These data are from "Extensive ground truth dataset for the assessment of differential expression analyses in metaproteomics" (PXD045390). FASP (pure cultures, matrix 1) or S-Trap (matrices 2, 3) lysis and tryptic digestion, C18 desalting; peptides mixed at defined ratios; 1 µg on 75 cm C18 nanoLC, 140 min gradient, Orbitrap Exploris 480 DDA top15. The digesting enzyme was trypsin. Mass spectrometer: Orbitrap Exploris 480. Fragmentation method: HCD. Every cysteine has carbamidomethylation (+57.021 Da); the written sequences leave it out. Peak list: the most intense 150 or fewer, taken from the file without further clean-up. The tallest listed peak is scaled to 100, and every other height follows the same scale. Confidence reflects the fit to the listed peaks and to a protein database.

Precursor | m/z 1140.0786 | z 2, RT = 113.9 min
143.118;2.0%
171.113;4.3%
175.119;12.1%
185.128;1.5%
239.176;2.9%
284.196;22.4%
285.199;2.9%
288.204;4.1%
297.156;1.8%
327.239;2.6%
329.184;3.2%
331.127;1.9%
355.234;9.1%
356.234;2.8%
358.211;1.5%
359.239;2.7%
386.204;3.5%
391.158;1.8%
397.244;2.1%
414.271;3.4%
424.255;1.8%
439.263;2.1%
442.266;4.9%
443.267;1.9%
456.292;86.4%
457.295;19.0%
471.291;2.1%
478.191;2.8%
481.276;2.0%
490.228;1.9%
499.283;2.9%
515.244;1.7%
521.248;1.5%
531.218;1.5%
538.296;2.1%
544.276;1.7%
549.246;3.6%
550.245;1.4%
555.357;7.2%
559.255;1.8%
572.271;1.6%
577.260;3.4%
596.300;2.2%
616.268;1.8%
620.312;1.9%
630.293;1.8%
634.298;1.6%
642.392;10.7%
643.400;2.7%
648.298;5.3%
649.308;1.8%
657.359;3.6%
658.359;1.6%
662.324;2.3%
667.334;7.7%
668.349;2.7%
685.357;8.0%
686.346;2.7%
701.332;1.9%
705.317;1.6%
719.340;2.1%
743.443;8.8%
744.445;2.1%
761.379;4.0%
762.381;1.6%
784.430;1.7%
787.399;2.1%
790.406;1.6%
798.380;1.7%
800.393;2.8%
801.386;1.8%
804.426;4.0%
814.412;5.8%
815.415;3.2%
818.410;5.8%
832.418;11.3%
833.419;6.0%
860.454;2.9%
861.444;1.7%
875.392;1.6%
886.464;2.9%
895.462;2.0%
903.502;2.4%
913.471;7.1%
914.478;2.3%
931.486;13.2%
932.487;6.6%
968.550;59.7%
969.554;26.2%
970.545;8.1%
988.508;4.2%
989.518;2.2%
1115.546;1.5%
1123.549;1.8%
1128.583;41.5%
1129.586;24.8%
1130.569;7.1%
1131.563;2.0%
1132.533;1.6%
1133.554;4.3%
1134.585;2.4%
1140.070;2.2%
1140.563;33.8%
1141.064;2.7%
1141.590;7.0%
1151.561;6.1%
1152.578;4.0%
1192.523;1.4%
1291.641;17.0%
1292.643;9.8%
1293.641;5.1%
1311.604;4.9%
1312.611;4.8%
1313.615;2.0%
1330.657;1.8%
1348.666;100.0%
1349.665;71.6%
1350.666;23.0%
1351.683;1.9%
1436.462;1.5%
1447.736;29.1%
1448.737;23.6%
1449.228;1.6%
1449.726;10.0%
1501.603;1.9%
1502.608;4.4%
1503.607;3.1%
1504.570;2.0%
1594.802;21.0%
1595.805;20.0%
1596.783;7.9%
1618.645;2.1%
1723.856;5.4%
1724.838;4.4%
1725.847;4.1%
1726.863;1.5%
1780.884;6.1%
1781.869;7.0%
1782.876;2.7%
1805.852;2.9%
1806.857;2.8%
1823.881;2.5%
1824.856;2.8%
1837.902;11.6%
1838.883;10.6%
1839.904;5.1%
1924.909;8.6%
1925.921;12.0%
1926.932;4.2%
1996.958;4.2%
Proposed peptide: GLLASGGEFVGYCPQTSVPALR (high, 99%)
Matched intensity: 78% | Measured neutral mass: 2278.143 Da
Peak assignments:
y_1: 175.119
y_2: 288.204
y_3: 359.239
y_4: 456.292
y_5: 555.357
y_6: 642.392
y_7: 743.443
y_9: 968.550
y_10: 1128.583
y_11: 1291.641
y_12: 1348.666
y_13: 1447.736
y_14: 1594.802
y_15: 1723.856
y_16: 1780.884
y_17: 1837.902
y_18: 1924.909
b_2: 171.113
b_3: 284.196
b_4: 355.234
b_5: 442.266
b_6: 499.283
b_8: 685.357
b_9: 832.418
b_10: 931.486
b_11: 988.508
b_12: 1151.561
b_13: 1311.604
b_18: 1823.881
y_4-NH3: 439.263
y_12-H2O: 1330.657
b_5-H2O: 424.255
b_6-H2O: 481.276
b_7-H2O: 538.296
b_8-H2O: 667.334
b_9-H2O: 814.412
b_10-H2O: 913.471
b_12-H2O: 1133.554
b_18-H2O: 1805.852
a_2: 143.118
a_4: 327.239
a_5: 414.271
a_6: 471.291
a_8: 657.359
a_9: 804.426
precursor(2+): 1140.070
internal-LA: 185.128
internal-LASG: 329.184
internal-SGGE: 331.127
internal-GGEF: 391.158
b_3+i: 285.199
b_4+i: 356.234
b_5+i: 443.267
y_4+i: 457.295
y_6+i: 643.400
a_8+i: 658.359
y_7+i: 744.445
b_9-H2O+i: 815.415
b_9+i: 833.419
b_10-H2O+i: 914.478
b_10+i: 932.487
y_9+i: 969.554
b_11+i: 989.518
y_10+i: 1129.586
y_11+i: 1292.643
y_11+2i: 1293.641
b_13+i: 1312.611
b_13+2i: 1313.615
y_12+i: 1349.665
y_12+2i: 1350.666
y_13+i: 1448.737
y_14+i: 1595.805
b_18-H2O+i: 1806.857
y_18+i: 1925.921
y_18+2i: 1926.932